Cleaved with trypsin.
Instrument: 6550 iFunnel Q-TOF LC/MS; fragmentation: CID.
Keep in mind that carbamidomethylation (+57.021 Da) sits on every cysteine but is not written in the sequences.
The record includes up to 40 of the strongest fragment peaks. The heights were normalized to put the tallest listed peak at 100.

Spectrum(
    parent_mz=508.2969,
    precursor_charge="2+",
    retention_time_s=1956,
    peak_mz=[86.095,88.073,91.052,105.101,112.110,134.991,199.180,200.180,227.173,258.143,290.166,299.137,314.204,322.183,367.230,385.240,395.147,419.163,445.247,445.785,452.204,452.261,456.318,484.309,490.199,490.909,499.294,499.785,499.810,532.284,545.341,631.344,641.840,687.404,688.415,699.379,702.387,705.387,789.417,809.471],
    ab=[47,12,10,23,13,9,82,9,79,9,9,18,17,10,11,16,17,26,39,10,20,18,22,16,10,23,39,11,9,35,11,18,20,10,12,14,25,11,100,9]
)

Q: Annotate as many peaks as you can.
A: 445.247 (y4), 532.284 (y5 +S), 631.344 (y6 +V), 702.387 (y7 +A), 789.417 (y8 +S), 227.173 (b2 +LL), 314.204 (b3 +S), 385.240 (b4 +A), 484.309 (b5 +V), 367.230 (b4-H2O), 199.180 (a2), 499.294 (precursor-H2O^2), 499.785 (precursor-NH3^2), 258.143 (int(SAV)), 86.095 (L/I immonium)

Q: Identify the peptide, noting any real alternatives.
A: {"LLSAVSGVNR": "almost certain"}

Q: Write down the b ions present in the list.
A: b2, b3, b4 and b5.

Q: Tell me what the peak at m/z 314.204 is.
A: m/z 314.204 is due to b3, that is, the first 3 residues (LLS), charge 1+.